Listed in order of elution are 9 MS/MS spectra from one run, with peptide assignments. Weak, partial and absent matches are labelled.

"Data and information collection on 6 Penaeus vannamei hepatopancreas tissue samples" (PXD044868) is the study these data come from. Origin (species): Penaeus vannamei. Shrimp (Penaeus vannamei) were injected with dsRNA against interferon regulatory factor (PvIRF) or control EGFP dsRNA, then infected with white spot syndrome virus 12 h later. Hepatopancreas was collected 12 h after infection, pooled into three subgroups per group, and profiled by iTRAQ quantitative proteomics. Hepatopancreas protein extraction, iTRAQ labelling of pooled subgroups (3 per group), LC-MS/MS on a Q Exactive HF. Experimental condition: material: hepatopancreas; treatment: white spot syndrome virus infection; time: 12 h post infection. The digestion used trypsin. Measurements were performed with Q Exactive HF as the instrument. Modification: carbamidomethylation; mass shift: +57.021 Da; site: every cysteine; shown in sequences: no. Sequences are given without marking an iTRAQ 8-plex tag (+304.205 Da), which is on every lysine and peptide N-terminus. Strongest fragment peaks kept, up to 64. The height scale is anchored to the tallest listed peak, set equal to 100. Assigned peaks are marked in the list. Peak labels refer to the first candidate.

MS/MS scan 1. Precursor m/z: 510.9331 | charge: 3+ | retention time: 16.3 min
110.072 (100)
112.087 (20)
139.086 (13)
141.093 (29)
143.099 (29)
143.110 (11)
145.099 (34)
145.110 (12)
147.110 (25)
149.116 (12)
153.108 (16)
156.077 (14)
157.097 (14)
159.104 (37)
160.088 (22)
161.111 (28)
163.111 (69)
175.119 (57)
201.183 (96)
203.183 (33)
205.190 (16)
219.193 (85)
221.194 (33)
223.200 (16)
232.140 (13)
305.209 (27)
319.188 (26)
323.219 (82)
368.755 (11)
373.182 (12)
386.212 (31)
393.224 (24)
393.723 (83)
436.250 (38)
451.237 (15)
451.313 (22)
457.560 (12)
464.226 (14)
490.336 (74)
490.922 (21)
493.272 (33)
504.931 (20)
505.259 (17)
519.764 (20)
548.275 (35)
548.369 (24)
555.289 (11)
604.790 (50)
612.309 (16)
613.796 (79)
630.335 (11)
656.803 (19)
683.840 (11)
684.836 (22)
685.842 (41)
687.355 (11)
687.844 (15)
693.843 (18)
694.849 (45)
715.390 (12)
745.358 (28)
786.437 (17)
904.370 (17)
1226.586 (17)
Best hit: none found

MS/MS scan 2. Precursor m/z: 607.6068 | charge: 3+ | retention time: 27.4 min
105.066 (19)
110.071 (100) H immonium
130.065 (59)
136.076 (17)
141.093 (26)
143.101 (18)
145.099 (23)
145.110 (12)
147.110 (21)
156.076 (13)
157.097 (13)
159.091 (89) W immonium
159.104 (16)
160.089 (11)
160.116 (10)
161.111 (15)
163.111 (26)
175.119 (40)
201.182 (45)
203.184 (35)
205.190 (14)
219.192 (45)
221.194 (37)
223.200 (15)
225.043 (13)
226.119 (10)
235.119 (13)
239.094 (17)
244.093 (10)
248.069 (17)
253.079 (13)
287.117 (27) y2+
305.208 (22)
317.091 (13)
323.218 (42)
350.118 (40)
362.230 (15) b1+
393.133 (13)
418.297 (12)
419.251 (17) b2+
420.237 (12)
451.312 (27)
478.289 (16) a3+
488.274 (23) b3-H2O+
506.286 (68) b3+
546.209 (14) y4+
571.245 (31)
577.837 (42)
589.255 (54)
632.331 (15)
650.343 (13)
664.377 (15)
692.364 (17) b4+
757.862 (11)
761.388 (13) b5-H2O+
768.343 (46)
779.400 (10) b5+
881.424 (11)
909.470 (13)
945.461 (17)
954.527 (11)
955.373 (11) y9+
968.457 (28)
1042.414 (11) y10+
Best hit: GGSWSSGGTGHCVHM, very strong
Mods: only the fixed ones | Theoretical neutral mass: 1819.8037 Da | Mass error: -2.8 ppm | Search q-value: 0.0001 | Protein's organism: Penaeus vannamei | Order taken from the database: G7-H11, C12-V13, H14-M15

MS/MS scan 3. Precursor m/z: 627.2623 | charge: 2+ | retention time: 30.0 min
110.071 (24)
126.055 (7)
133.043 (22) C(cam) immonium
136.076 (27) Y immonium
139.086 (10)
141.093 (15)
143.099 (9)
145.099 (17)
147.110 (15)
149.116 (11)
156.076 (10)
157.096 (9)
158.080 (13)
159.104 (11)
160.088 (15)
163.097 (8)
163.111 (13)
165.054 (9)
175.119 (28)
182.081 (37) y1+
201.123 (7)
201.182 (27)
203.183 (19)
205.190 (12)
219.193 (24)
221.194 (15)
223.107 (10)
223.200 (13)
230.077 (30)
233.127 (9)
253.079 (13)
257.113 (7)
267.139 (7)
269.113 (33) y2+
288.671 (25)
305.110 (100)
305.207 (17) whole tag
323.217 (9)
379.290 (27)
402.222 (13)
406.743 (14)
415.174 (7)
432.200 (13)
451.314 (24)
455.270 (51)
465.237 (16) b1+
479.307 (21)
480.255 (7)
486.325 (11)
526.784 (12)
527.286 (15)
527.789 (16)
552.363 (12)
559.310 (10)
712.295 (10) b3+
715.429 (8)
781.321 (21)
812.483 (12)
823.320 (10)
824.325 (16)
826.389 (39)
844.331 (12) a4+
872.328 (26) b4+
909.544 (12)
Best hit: CCSCISY, moderate

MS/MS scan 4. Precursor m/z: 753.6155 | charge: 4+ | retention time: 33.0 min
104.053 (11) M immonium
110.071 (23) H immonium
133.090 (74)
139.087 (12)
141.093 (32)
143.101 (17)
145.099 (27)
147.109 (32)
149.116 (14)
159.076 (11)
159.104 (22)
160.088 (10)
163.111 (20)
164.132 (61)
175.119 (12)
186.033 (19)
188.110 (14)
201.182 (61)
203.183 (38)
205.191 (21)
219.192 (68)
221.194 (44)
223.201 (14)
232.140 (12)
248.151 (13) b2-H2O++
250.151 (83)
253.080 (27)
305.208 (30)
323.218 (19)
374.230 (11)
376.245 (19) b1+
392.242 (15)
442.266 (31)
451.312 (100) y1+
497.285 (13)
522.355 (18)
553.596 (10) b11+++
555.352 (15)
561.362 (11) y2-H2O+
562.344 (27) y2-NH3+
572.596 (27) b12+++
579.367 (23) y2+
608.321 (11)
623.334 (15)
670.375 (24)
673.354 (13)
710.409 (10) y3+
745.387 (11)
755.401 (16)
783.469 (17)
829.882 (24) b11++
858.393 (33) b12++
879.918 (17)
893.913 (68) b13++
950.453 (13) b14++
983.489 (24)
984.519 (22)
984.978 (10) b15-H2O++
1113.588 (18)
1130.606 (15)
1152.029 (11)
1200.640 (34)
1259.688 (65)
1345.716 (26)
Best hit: AHVANRDWECDGAISAEDMQK, strong
Mods: only the fixed ones | Theoretical neutral mass: 3010.4487 Da | Mass error: -5.2 ppm | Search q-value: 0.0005 | Protein's organism: Penaeus vannamei | Order taken from the database: H2-D11, S15-D18

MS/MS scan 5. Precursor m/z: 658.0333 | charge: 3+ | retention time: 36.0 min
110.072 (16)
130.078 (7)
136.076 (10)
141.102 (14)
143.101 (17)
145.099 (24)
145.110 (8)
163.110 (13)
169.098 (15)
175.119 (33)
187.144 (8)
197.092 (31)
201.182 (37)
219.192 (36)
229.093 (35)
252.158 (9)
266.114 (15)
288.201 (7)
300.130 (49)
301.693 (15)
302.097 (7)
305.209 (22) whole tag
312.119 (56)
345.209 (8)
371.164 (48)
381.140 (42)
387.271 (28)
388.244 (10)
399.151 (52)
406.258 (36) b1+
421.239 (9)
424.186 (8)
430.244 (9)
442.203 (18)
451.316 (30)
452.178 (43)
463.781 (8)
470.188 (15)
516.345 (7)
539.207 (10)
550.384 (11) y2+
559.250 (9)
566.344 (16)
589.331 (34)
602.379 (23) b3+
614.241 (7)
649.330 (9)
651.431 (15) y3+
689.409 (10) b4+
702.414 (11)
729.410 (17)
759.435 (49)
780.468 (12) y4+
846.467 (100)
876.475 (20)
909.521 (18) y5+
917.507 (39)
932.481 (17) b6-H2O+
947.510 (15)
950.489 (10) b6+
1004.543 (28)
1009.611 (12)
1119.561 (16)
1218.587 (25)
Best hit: TPVSCTIEETKV, strong
Mods: only the fixed ones | Theoretical neutral mass: 1971.0808 Da | Mass error: -1.4 ppm | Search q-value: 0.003 | Order taken from the database: P2-V3, C5-T6, K11-V12

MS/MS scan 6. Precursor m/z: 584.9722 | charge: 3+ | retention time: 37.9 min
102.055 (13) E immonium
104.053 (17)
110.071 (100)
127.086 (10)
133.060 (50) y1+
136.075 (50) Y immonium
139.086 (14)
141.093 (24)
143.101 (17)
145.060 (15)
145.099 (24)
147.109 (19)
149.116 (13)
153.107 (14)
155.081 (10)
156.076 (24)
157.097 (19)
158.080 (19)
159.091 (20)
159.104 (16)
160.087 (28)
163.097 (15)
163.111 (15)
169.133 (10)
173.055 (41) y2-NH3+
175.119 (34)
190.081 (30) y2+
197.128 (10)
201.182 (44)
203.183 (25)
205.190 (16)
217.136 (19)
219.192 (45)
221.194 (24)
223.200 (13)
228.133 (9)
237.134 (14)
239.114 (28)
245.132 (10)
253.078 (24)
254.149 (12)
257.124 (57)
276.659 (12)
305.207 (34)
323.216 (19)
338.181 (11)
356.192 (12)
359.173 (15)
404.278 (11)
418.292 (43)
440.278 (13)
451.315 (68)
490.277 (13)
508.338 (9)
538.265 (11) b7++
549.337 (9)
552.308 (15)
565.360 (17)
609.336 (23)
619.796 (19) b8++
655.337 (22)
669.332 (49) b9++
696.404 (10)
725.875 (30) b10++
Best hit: GSEEPDRYVILGN, very strong
Mods: only the fixed ones | Theoretical neutral mass: 1751.8997 Da | Mass error: -2.8 ppm | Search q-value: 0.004 | Order taken from the database: G1-R7

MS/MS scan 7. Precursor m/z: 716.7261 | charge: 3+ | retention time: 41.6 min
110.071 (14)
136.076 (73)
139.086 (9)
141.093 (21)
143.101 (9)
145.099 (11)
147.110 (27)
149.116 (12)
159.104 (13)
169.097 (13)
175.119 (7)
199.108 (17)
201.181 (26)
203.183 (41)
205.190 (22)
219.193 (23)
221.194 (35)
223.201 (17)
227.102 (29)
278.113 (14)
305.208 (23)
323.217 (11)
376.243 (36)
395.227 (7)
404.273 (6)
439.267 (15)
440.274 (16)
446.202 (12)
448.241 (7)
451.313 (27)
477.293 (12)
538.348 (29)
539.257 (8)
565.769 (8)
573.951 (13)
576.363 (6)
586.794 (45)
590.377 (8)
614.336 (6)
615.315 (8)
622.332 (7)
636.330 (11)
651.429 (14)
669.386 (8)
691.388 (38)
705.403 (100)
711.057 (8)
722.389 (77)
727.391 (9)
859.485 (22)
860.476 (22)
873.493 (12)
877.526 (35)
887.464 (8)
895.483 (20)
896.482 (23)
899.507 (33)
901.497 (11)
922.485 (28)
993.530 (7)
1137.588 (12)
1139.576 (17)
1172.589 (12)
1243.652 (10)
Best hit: not identified

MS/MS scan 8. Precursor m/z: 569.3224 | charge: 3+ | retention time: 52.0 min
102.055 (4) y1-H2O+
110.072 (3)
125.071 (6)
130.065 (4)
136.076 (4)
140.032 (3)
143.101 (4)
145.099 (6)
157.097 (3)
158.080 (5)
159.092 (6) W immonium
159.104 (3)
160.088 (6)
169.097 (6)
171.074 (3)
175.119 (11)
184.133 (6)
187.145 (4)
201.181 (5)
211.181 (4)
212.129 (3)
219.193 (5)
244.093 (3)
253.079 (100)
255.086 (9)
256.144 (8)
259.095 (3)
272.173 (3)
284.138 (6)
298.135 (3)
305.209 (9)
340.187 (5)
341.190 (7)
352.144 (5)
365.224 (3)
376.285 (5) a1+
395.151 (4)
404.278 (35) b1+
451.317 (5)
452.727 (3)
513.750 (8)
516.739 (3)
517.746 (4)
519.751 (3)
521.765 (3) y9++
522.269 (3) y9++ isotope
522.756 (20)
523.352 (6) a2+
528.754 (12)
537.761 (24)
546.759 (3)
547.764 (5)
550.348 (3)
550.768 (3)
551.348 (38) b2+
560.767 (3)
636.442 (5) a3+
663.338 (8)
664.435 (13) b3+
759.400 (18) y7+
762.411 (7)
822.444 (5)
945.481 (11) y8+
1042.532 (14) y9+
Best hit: VFLPWSERPAVT, moderate

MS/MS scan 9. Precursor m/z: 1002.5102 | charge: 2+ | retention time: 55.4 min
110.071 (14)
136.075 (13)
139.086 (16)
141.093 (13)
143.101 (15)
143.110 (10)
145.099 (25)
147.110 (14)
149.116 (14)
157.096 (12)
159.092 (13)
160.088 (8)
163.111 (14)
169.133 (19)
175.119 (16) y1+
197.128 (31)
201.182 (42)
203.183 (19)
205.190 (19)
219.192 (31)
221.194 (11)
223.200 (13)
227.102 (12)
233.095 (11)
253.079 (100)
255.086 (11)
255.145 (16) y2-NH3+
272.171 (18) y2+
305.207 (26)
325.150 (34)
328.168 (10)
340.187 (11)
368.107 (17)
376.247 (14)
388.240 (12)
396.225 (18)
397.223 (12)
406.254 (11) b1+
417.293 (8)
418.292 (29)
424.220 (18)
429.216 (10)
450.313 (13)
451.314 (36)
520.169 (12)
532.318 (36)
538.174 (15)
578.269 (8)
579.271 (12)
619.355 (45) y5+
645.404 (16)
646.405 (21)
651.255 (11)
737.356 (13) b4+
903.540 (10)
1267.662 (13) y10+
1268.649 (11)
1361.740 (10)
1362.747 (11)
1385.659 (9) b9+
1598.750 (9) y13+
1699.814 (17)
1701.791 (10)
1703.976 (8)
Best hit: TSEDCLFLN[+0.9840]VFTPR, weak